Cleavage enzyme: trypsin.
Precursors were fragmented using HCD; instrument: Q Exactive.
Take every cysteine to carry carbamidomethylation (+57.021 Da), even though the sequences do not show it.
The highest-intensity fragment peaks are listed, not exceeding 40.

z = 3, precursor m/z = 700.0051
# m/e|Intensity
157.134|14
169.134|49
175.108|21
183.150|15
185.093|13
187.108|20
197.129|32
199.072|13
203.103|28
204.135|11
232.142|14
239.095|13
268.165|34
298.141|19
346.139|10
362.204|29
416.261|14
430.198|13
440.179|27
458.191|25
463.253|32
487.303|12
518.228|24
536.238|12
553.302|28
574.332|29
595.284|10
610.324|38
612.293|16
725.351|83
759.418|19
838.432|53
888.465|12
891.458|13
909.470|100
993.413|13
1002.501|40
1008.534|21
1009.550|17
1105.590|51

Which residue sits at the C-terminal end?
That is lysine (K).

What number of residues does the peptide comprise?
The peptide is 21 residues long.

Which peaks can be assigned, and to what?
204.135 y2 +GK, 362.204 y4 +GT, 463.253 y5 +T, 610.324 y6 +F, 725.351 y7 +D, 838.432 y8 +I, 909.470 y9 +A, 1008.534 y10 +V, 1105.590 y11 +P, 553.302 y11(2+), 203.103 b2 +TT, 536.238 b5 +FDA, 993.413 b10, 187.108 y2-NH3, 891.458 y9-H2O, 185.093 b2-H2O, 518.228 b5-H2O, 175.108 a2, 169.134 internal PV-CO, 197.129 internal PV, 268.165 internal PVA, 458.191 internal PSGSE

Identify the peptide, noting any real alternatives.
TTFDAPSGSEPVAIDFTGTGK
Confidence in the match: very strong, 99%
Alternatives: none found

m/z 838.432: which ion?
m/z 838.432: y8, the last 8 residues (IDFTGTGK), charge 1+.

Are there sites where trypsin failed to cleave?
Count: 0.

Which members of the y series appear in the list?
y2, y4, y5, y6, y7, y8, y9, y10 and y11.

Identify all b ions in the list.
b2, b5 and b10.